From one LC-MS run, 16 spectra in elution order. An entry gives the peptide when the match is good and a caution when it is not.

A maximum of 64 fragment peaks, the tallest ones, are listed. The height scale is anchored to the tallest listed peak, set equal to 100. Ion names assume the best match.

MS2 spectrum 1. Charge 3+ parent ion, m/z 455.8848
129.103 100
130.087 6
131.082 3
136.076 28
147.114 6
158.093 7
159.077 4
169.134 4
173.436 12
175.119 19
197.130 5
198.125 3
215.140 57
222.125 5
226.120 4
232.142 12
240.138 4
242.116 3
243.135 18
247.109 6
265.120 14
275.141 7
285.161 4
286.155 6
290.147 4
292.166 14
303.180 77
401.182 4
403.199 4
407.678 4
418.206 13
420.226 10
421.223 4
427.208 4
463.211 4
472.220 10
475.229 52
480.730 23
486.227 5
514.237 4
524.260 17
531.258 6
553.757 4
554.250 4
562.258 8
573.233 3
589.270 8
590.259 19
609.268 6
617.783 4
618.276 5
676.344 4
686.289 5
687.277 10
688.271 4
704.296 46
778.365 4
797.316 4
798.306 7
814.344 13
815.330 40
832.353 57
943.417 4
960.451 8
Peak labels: 175.119 -> y1 +R, 232.142 -> y2 +G, 303.180 -> y3 +A, 418.206 -> y4 +D, 475.229 -> y5 +G, 590.259 -> y6 +N[Deamidated], 704.296 -> y7 +N, 832.353 -> y8 +Q, 960.451 -> y9 +K, 480.730 -> y9^2, 562.258 -> y10^2 +Y, 243.135 -> b2 +LE, 158.093 -> y1-NH3, 286.155 -> y3-NH3, 401.182 -> y4-NH3, 573.233 -> y6-NH3, 686.289 -> y7-H2O, 687.277 -> y7-NH3, 814.344 -> y8-H2O, 815.330 -> y8-NH3, 407.678 -> y8-H2O^2, 943.417 -> y9-NH3, 472.220 -> y9-NH3^2, 553.757 -> y10-NH3^2, 617.783 -> y11-H2O^2, 618.276 -> y11-NH3^2, 215.140 -> a2, 292.166 -> int. YK, 420.226 -> int. YKQ, 136.076 -> immonium Y
First choice: LEYKQNN[Deamidated]GDAGR, 98%
Theoretical neutral mass: 1364.6321 Da | Share of listed intensity explained: 67% | Cleavages seen: 10 of 11 | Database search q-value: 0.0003 | Taxon: Fusobacterium nucleatum

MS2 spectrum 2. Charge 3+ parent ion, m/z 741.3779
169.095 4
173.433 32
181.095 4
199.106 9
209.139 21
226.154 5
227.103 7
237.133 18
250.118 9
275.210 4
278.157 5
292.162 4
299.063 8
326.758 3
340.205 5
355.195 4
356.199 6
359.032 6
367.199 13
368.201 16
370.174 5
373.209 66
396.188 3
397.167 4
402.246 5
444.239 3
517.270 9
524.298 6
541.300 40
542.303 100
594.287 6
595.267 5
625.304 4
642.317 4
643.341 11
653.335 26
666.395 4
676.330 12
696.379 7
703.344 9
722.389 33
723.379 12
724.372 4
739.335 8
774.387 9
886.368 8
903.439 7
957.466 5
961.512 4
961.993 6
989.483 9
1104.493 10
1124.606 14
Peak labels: 275.210 -> y2 +KK, 666.395 -> y5 +EVY, 1124.606 -> y9, 237.133 -> b2 +HV, 625.304 -> b6, 739.335 -> b8 +GG, 370.174 -> b8^2, 886.368 -> b9 +M[Oxidation], 209.139 -> a2
First choice: HVTTGEGGM[Oxidation]VLTNN[Deamidated]KEVYKK, 20%; else HVTTGEGGM[Oxidation]VLTN[Deamidated]NKEVYKK, 15%

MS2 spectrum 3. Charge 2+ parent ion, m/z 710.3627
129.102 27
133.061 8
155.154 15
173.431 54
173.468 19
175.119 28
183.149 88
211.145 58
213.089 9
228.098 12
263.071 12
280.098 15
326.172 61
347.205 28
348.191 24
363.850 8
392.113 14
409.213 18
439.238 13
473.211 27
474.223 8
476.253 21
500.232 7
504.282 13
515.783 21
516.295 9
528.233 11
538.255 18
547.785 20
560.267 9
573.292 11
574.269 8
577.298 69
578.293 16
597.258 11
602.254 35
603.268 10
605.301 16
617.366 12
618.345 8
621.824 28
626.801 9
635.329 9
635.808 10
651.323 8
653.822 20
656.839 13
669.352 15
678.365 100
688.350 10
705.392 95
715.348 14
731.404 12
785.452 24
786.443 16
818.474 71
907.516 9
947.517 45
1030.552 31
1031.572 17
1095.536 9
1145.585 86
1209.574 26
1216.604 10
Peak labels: 175.119 -> y1 +R, 347.205 -> y3 +TA, 476.253 -> y4 +E, 577.298 -> y5 +T, 705.392 -> y6 +K, 818.474 -> y7 +I, 947.517 -> y8 +E, 547.785 -> y9^2 +M[Oxidation], 1209.574 -> y10 +D, 605.301 -> y10^2, 211.145 -> b2 +[Delta:H(2)C(2)]-IA, 326.172 -> b3 +D, 473.211 -> b4 +M[Oxidation], 602.254 -> b5 +E, 560.267 -> y5-NH3, 688.350 -> y6-NH3, 1030.552 -> y9-CH4SO, 515.783 -> y9-CH4SO^2, 1145.585 -> y10-CH4SO, 573.292 -> y10-CH4SO^2, 409.213 -> b4-CH4SO, 538.255 -> b5-CH4SO, 183.149 -> a2, 678.365 -> parent-CH4SO^2, 263.071 -> int. DM[Oxidation], 392.113 -> int. DM[Oxidation]E
First choice: [Delta:H(2)C(2)]-IADM[Oxidation]EIKTETAR, 70%

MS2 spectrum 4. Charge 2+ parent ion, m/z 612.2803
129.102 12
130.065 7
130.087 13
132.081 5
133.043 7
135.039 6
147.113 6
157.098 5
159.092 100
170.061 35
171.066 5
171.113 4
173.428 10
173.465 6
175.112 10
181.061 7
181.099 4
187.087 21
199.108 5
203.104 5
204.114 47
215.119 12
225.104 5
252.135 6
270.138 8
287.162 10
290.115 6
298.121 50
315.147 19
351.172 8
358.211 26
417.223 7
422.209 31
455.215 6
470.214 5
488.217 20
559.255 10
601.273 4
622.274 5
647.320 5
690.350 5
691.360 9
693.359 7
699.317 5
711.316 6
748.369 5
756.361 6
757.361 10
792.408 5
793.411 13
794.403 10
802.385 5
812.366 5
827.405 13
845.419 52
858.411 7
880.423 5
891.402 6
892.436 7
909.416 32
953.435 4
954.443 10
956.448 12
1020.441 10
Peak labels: 147.113 -> y1 +K, 351.172 -> y3 +GM[Oxidation], 422.209 -> y4 +A, 711.316 -> y6 +AW[Dioxidation], 812.366 -> y7 +T, 909.416 -> y8 +P, 455.215 -> y8^2, 315.147 -> b2 +WQ, 129.102 -> y1-H2O, 130.087 -> y1-NH3, 358.211 -> y4-CH4SO, 647.320 -> y6-CH4SO, 748.369 -> y7-CH4SO, 845.419 -> y8-CH4SO, 891.402 -> y8-H2O, 298.121 -> b2-NH3, 488.217 -> int. PTAW[Dioxidation], 559.255 -> int. PTAW[Dioxidation]A, 159.092 -> immonium W
First choice: WQPTAW[Dioxidation]AGM[Oxidation]K, 90%
Theoretical neutral mass: 1222.5441 Da | Share of listed intensity explained: 51% | Cleavages seen: 6 of 9 | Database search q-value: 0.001 | Taxon: Fusobacterium nucleatum

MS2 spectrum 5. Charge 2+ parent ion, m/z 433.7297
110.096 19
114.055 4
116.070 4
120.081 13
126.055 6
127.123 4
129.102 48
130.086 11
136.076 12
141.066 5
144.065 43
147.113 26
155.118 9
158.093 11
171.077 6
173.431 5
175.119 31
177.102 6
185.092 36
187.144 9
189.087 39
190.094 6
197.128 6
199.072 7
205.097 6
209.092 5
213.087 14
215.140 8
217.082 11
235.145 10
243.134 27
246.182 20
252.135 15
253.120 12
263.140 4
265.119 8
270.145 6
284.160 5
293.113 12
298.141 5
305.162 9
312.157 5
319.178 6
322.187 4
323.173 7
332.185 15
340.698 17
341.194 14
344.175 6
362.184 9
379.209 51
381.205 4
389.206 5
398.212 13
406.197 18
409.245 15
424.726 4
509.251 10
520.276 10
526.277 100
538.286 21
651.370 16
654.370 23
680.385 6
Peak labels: 175.119 -> y1 +R, 322.187 -> y2 +F, 379.209 -> y3 +G, 526.277 -> y4 +F, 654.370 -> y5 +K, 213.087 -> b2 +[Delta:H(2)C(2)]-AD, 158.093 -> y1-NH3, 305.162 -> y2-NH3, 362.184 -> y3-NH3, 509.251 -> y4-NH3, 319.178 -> y5-NH3^2, 323.173 -> b3-H2O, 185.092 -> a2, 424.726 -> parent-H2O^2, 120.081 -> immonium F
First choice: [Delta:H(2)C(2)]-ADKFGFR, 85%
Theoretical neutral mass: 865.4446 Da | Share of listed intensity explained: 36% | Cleavages seen: 5 of 6 | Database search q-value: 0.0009 | Taxon: Fusobacterium nucleatum

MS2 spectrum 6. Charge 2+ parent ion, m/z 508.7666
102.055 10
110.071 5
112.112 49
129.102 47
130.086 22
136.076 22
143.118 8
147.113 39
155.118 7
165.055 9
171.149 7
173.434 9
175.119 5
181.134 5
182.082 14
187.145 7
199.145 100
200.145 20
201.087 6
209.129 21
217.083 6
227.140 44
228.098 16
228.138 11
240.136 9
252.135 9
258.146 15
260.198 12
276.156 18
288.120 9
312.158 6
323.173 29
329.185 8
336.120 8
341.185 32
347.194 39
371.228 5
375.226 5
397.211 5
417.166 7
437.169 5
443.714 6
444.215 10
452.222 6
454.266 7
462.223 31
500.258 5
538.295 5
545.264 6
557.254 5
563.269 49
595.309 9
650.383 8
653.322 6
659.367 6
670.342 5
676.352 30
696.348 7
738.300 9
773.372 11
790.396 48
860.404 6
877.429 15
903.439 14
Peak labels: 147.113 -> y1 +K, 276.156 -> y2 +E, 347.194 -> y3 +A, 462.223 -> y4 +D, 563.269 -> y5 +T, 676.352 -> y6 +L, 790.396 -> y7 +N, 877.429 -> y8 +S, 227.140 -> b2 +[Delta:H(2)C(2)]-IS, 341.185 -> b3 +N, 454.266 -> b4 +L, 670.342 -> b6 +TD, 129.102 -> y1-H2O, 130.086 -> y1-NH3, 258.146 -> y2-H2O, 329.185 -> y3-H2O, 444.215 -> y4-H2O, 545.264 -> y5-H2O, 773.372 -> y7-NH3, 860.404 -> y8-NH3, 209.129 -> b2-H2O, 323.173 -> b3-H2O, 538.295 -> b5-NH3, 653.322 -> b6-NH3, 112.112 -> a1, 199.145 -> a2, 500.258 -> parent-NH3^2, 201.087 -> int. AE, 217.083 -> int. TD, 288.120 -> int. TDA, 417.166 -> int. TDAE, 102.055 -> immonium E
First choice: [Delta:H(2)C(2)]-ISNLTDAEK, 90%
Theoretical neutral mass: 1015.5186 Da | Share of listed intensity explained: 73% | Cleavages seen: 8 of 8 | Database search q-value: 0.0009 | Taxon: Fusobacterium nucleatum

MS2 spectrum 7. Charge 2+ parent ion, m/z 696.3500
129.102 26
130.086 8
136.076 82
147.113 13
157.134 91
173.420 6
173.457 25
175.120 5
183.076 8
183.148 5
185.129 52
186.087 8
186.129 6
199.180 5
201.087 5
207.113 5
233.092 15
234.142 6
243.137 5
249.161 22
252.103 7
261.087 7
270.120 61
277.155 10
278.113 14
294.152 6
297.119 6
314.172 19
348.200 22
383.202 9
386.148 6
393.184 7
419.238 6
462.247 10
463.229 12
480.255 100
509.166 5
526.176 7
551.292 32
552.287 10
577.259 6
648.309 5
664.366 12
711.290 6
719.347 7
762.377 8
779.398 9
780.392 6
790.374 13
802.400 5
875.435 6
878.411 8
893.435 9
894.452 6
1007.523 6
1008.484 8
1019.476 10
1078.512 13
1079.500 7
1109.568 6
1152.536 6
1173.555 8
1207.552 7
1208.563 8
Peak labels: 270.120 -> y2 +HN, 383.202 -> y3 +L, 480.255 -> y4 +P, 551.292 -> y5 +A, 664.366 -> y6 +L, 779.398 -> y7 +D, 893.435 -> y8 +N, 1078.512 -> y10 +AN, 1207.552 -> y11 +E, 185.129 -> b2 +AI, 314.172 -> b3 +E, 462.247 -> y4-H2O, 463.229 -> y4-NH3, 762.377 -> y7-NH3, 875.435 -> y8-H2O, 711.290 -> b7-NH3, 157.134 -> a2, 183.076 -> int. EA-H2O, 186.087 -> int. AN, 201.087 -> int. EA, 348.200 -> int. PLH, 419.238 -> int. APLH, 1208.563 -> y11 isotope
First choice: AIEANNDLAPLHN, 99%
Theoretical neutral mass: 1390.6841 Da | Share of listed intensity explained: 55% | Cleavages seen: 9 of 12 | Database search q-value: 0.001 | Taxon: Fusobacterium nucleatum | Peptide ends: one end was not made by the enzyme

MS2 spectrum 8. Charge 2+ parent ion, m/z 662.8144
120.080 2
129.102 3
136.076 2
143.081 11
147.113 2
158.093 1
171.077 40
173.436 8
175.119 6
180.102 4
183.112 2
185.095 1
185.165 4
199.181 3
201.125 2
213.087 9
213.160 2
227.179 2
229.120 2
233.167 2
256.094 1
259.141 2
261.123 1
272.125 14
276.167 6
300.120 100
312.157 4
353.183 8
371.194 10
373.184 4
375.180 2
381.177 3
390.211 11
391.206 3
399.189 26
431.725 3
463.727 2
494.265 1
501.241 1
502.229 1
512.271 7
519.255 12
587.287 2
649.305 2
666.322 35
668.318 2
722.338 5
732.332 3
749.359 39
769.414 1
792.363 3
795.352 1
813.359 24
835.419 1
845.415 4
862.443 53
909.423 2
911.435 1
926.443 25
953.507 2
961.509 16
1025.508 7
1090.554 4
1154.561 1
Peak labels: 175.119 -> y1 +R, 276.167 -> y2 +T, 390.211 -> y3 +N, 519.255 -> y4 +E, 666.322 -> y5 +F, 813.359 -> y6 +M[Oxidation], 926.443 -> y7 +L, 463.727 -> y7^2, 1025.508 -> y8 +V, 1154.561 -> y9 +E, 171.077 -> b2 +[Delta:H(2)C(2)]-SG, 300.120 -> b3 +E, 399.189 -> b4 +V, 512.271 -> b5 +L, 158.093 -> y1-NH3, 259.141 -> y2-NH3, 373.184 -> y3-NH3, 501.241 -> y4-H2O, 502.229 -> y4-NH3, 749.359 -> y6-CH4SO, 795.352 -> y6-H2O, 862.443 -> y7-CH4SO, 909.423 -> y7-NH3, 431.725 -> y7-CH4SO^2, 961.509 -> y8-CH4SO, 1090.554 -> y9-CH4SO, 381.177 -> b4-H2O, 494.265 -> b5-H2O, 143.081 -> a2, 272.125 -> a3, 371.194 -> a4, 185.165 -> int. VL-CO, 201.125 -> int. EV-CO, 213.160 -> int. VL, 229.120 -> int. EV, 120.080 -> immonium F
First choice: [Delta:H(2)C(2)]-SGEVLM[Oxidation]FENTR, 85%
Theoretical neutral mass: 1323.6129 Da | Share of listed intensity explained: 85% | Cleavages seen: 9 of 10 | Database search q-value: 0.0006 | Taxon: Fusobacterium nucleatum

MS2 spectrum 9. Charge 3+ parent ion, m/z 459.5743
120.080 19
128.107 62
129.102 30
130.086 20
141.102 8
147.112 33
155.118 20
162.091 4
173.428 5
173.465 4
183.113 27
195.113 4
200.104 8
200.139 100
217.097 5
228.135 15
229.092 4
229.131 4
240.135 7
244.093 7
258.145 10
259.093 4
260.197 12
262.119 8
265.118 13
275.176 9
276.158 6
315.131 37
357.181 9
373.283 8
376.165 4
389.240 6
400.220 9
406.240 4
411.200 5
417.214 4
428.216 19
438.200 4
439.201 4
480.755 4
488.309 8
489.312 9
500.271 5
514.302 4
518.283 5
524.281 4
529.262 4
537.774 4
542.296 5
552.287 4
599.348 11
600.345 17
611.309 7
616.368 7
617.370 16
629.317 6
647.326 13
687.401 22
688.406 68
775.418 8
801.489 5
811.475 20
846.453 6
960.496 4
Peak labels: 147.112 -> y1 +K, 276.158 -> y2 +E, 389.240 -> y3 +L, 518.283 -> y4 +E, 647.326 -> y5 +E, 775.418 -> y6 +K, 846.453 -> y7 +A, 960.496 -> y8 +N, 480.755 -> y8^2, 537.774 -> y9^2 +N, 611.309 -> y10^2 +F, 417.214 -> b3 +[Acetyl]-IFN, 129.102 -> y1-H2O, 130.086 -> y1-NH3, 258.145 -> y2-H2O, 500.271 -> y4-H2O, 629.317 -> y5-H2O, 529.262 -> y9-NH3^2, 357.181 -> b6-NH3^2, 128.107 -> a1, 275.176 -> a2, 120.080 -> immonium F
First choice: [Acetyl]-IFNNAKEELEK, 90%
Theoretical neutral mass: 1375.6983 Da | Share of listed intensity explained: 33% | Cleavages seen: 10 of 10 | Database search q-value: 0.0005 | Taxon: Fusobacterium nucleatum

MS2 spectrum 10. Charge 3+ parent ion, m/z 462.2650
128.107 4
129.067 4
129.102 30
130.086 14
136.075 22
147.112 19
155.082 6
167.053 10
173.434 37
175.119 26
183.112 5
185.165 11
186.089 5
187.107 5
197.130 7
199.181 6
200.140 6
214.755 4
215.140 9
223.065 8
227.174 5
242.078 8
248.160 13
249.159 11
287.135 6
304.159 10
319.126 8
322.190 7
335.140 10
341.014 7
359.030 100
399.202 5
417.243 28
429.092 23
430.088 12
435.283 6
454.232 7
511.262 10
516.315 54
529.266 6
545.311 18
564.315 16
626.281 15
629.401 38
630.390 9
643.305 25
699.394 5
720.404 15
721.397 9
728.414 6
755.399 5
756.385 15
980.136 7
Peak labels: 175.119 -> y1 +R, 304.159 -> y2 +E, 417.243 -> y3 +I, 516.315 -> y4 +V, 629.401 -> y5 +L, 529.266 -> b5, 643.305 -> b6 +N, 756.385 -> b7 +I, 287.135 -> y2-NH3, 626.281 -> b6-NH3
First choice: KN[Deamidated]GIDNILVIER, 95%
Theoretical neutral mass: 1383.7722 Da | Share of listed intensity explained: 29% | Cleavages seen: 7 of 11 | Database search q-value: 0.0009 | Taxon: Fusobacterium nucleatum

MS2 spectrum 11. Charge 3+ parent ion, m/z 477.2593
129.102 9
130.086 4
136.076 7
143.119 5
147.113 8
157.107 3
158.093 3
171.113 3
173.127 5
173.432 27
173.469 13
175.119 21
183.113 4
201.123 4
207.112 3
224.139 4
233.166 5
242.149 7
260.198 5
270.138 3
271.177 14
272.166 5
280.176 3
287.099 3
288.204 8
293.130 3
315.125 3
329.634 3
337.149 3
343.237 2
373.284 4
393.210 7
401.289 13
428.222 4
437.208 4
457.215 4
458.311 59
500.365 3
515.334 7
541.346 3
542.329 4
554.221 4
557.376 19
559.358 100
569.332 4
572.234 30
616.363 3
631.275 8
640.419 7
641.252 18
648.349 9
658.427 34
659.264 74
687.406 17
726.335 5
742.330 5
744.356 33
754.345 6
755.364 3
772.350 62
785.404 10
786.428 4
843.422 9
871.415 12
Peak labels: 175.119 -> y1 +R, 288.204 -> y2 +I, 401.289 -> y3 +I, 458.311 -> y4 +G, 559.358 -> y5 +T, 658.427 -> y6 +V, 572.234 -> b4, 659.264 -> b5 +S, 772.350 -> b6 +I, 871.415 -> b7 +V, 157.107 -> y1-H2O, 158.093 -> y1-NH3, 271.177 -> y2-NH3, 541.346 -> y5-H2O, 542.329 -> y5-NH3, 640.419 -> y6-H2O, 554.221 -> b4-H2O, 641.252 -> b5-H2O, 754.345 -> b6-H2O, 631.275 -> a5, 744.356 -> a6, 843.422 -> a7, 143.119 -> int. GI-CO, 171.113 -> int. GI, 183.113 -> int. SI-H2O, 201.123 -> int. SI
First choice: [Acetyl]-EREDSIVTGIIR, 85%
Theoretical neutral mass: 1428.7573 Da | Share of listed intensity explained: 70% | Cleavages seen: 8 of 11 | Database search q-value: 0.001 | Taxon: Fusobacterium nucleatum

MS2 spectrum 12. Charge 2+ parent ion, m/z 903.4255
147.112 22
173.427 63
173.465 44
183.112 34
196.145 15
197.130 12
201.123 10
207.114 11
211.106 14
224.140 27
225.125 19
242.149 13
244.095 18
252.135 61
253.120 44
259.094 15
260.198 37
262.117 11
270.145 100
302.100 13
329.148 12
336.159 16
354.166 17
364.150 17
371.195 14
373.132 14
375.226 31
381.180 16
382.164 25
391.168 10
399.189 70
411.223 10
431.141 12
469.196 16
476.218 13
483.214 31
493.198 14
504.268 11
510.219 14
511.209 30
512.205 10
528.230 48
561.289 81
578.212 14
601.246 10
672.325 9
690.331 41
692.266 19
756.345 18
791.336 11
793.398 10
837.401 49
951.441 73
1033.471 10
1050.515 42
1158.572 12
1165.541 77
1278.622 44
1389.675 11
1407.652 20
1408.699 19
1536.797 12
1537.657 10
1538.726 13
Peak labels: 147.112 -> y1 +K, 260.198 -> y2 +L, 375.226 -> y3 +D, 504.268 -> y4 +E, 561.289 -> y5 +G, 690.331 -> y6 +E, 837.401 -> y7 +F, 951.441 -> y8 +N, 1050.515 -> y9 +V, 1165.541 -> y10 +D, 1278.622 -> y11 +L, 1407.652 -> y12 +E, 270.145 -> b2 +[Acetyl]-IN, 399.189 -> b3 +E, 528.230 -> b4 +E, 756.345 -> b6 +LD, 672.325 -> y6-H2O, 252.135 -> b2-H2O, 253.120 -> b2-NH3, 381.180 -> b3-H2O, 382.164 -> b3-NH3, 510.219 -> b4-H2O, 511.209 -> b4-NH3, 242.149 -> a2, 371.195 -> a3, 244.095 -> int. NE, 259.094 -> int. EE, 262.117 -> int. NF, 302.100 -> int. GED, 329.148 -> int. DVN, 431.141 -> int. EGED, 476.218 -> int. DVNF
First choice: [Acetyl]-INEELDVNFEGEDLK, 25%

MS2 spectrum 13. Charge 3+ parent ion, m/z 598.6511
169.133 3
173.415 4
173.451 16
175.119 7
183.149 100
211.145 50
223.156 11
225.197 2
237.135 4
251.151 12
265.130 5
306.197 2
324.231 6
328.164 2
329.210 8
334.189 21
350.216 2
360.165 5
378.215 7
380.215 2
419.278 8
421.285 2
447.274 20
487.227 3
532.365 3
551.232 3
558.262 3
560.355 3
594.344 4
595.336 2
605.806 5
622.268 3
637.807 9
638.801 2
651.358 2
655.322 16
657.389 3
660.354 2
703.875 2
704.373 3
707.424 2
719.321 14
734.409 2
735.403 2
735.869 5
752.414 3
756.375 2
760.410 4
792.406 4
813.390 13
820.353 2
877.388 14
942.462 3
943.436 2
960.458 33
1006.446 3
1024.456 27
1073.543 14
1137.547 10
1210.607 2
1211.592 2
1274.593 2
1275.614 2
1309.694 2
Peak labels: 175.119 -> y1 +R, 551.232 -> y4 +NM[Oxidation]D, 622.268 -> y5 +A, 719.321 -> y6 +P, 360.165 -> y6^2, 820.353 -> y7 +T, 877.388 -> y8 +G, 1024.456 -> y9 +F, 1137.547 -> y10 +I, 1274.593 -> y11 +H, 637.807 -> y11^2, 735.869 -> y13^2 +PV, 792.406 -> y14^2 +I, 211.145 -> b2 +[Delta:H(2)C(2)]-AI, 324.231 -> b3 +I, 421.285 -> b4 +P, 329.210 -> b6^2 +VH, 487.227 -> y4-CH4SO, 655.322 -> y6-CH4SO, 328.164 -> y6-CH4SO^2, 756.375 -> y7-CH4SO, 813.390 -> y8-CH4SO, 960.458 -> y9-CH4SO, 1006.446 -> y9-H2O, 1073.543 -> y10-CH4SO, 1210.607 -> y11-CH4SO, 605.806 -> y11-CH4SO^2, 760.410 -> y14-CH4SO^2, 183.149 -> a2, 223.156 -> int. HI-CO, 237.135 -> int. VH, 251.151 -> int. HI, 334.189 -> int. PVH, 447.274 -> int. IPVH, 594.344 -> int. PVHIF
First choice: [Delta:H(2)C(2)]-AIIPVHIFGTPANM[Oxidation]DR, 90%
Theoretical neutral mass: 1792.9294 Da | Share of listed intensity explained: 82% | Cleavages seen: 12 of 15 | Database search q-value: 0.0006 | Taxon: Fusobacterium nucleatum

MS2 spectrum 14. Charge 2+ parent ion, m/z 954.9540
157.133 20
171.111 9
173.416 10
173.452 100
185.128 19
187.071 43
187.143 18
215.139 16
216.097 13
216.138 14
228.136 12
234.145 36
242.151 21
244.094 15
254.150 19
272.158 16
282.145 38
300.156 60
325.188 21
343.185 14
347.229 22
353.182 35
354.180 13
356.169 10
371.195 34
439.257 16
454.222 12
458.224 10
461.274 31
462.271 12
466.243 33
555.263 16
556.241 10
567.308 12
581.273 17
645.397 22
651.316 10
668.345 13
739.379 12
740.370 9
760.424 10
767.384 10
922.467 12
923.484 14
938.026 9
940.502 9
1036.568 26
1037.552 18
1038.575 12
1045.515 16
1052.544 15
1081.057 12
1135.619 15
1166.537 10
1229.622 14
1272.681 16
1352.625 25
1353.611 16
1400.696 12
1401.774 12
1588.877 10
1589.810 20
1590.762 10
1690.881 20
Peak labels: 466.243 -> y4, 581.273 -> y5 +N[Deamidated], 922.467 -> y8 +IID, 1166.537 -> y10 +DE, 1352.625 -> y11 +W, 215.139 -> b2 +TI, 458.224 -> b4 +NE, 187.143 -> a2
First choice: TINEVWDEIIDN[Deamidated]GFSR, 80%

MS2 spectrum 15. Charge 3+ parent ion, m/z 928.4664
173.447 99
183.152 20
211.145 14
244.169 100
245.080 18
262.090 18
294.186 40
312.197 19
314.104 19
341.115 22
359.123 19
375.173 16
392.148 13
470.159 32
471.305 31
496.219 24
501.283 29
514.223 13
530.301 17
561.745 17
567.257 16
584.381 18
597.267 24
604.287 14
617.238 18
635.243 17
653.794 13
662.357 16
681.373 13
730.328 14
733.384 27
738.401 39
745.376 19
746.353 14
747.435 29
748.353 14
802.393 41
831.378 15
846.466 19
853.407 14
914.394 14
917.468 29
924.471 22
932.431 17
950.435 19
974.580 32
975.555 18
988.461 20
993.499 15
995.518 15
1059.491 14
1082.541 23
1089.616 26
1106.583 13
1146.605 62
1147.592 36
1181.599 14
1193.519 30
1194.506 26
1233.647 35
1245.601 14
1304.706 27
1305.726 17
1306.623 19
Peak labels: 244.169 -> y2 +PK, 471.305 -> y5 +GGI, 584.381 -> y6 +L, 747.435 -> y7 +Y, 974.580 -> y10 +GGL, 1089.616 -> y11 +N[Deamidated], 1146.605 -> y12 +G, 1233.647 -> y13 +S, 1304.706 -> y14 +A, 359.123 -> b3 +END, 635.243 -> b5 +EF, 950.435 -> b8 +ITT, 341.115 -> b3-H2O, 470.159 -> b4-H2O, 617.238 -> b5-H2O, 294.186 -> int. TPI-H2O, 312.197 -> int. TPI, 392.148 -> int. DEF, 530.301 -> int. PITFA
First choice: ENDEFITTPITFAASGN[Deamidated]GGLYLGGIPK, 85%
Theoretical neutral mass: 2782.3701 Da | Share of listed intensity explained: 38% | Cleavages seen: 12 of 26 | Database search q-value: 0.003 | Taxon: Fusobacterium nucleatum

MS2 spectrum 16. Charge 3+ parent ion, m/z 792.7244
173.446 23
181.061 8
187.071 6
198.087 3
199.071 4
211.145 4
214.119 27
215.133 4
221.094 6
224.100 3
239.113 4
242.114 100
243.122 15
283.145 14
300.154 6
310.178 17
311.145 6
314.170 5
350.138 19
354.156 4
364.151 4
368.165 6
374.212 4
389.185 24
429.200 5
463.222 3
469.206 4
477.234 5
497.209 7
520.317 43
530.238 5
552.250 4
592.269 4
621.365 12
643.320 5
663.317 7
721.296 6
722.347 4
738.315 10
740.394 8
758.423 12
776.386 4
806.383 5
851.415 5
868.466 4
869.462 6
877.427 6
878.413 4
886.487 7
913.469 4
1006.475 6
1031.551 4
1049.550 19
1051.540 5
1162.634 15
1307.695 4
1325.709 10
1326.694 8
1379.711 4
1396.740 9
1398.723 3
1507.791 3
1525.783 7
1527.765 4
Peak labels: 310.178 -> y2 +YK, 520.317 -> y4 +PL, 621.365 -> y5 +T, 758.423 -> y6 +H, 886.487 -> y7 +Q, 1049.550 -> y8 +Y, 1162.634 -> y9 +L, 1325.709 -> y10 +Y, 1396.740 -> y11 +A, 1525.783 -> y12 +E, 242.114 -> b2 +[Delta:H(2)C(2)]-SQ, 389.185 -> b3 +F, 552.250 -> b4 +Y, 738.315 -> b6 +GE, 878.413 -> b14^2, 869.462 -> y7-NH3, 1307.695 -> y10-H2O, 1379.711 -> y11-NH3, 721.296 -> b6-NH3, 214.119 -> a2, 187.071 -> int. GE, 211.145 -> int. PL, 221.094 -> int. YG, 350.138 -> int. YGE, 364.151 -> int. EAY, 368.165 -> int. FYG, 374.212 -> int. PLY, 429.200 -> int. GEIE, 463.222 -> int. YGEI, 497.209 -> int. FYGE, 530.238 -> int. YQHT
First choice: [Delta:H(2)C(2)]-SQFYGEIEAYLYQHTPLYK, 85%
Theoretical neutral mass: 2375.1474 Da | Share of listed intensity explained: 67% | Cleavages seen: 14 of 18 | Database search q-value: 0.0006 | Taxon: Fusobacterium nucleatum

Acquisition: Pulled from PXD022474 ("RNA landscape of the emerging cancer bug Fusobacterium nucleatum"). The specimen is from Fusobacterium nucleatum subsp. nucleatum ATCC 23726. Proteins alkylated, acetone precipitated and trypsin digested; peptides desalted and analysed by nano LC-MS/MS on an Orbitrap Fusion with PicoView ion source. Sample conditions: strain: ATCC 23726. Peptides were generated by digestion with trypsin. Setup: Orbitrap Fusion, HCD.